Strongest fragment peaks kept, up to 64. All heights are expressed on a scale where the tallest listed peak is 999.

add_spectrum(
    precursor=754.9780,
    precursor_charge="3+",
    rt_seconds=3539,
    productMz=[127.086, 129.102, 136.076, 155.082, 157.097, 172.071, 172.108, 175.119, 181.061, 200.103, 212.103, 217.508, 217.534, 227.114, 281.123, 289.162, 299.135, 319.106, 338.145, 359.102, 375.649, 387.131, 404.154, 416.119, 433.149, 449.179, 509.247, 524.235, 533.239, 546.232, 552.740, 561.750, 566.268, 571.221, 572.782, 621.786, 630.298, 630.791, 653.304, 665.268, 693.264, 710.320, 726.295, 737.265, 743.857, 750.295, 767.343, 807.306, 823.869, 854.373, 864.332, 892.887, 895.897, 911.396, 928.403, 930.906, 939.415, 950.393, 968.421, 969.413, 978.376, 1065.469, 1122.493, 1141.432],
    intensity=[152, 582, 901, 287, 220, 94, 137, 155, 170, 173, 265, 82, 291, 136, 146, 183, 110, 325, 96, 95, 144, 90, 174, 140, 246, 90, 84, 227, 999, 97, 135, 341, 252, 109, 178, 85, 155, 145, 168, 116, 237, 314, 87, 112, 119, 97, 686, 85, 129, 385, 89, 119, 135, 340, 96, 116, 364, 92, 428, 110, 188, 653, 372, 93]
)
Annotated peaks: 175.119 = y1 +R | 289.162 = y3 +GG | 509.247 = y5 +GY | 566.268 = y6 +G | 653.304 = y7 +S | 710.320 = y8 +G | 767.343 = y9 +G | 854.373 = y10 +S | 911.396 = y11 +G | 968.421 = y12 +G | 1065.469 = y13 +P | 533.239 = y13++ | 1122.493 = y14 +G | 561.750 = y14++ | 172.071 = b1 +(+57.02)-N | 319.106 = b2 +M(+15.99) | 433.149 = b4 +GG | 693.264 = b6 +PY | 750.295 = b7 +G | 807.306 = b8 +G | 864.332 = b9 +G | 978.376 = b10 +N | 1141.432 = b11 +Y | 524.235 = y13-H2O++ | 552.740 = y14-H2O++ | 359.102 = b3-NH3 | 416.119 = b4-NH3 | 665.268 = a6 | 127.086 = internal GP-CO | 155.082 = internal GP | 212.103 = internal GGP | 299.135 = internal PGGS | 546.232 = internal PYGGGN | 136.076 = immonium Y
First choice: (+57.02)-NM(+15.99)GGPYGGGNYGPGGSGGSGGYGGR - 80%
Measured neutral mass: 2261.912 Da

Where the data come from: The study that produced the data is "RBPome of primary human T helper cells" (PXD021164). Sample species: Homo sapiens. Experimental condition: material: induced regulatory CD4+ T cells; treatment: UV crosslinking; extract: oligo-dT RNA interactome capture eluate, RNase treated. Cleavage enzyme: trypsin. Acquisition details: instrument Q Exactive HF, fragmentation HCD.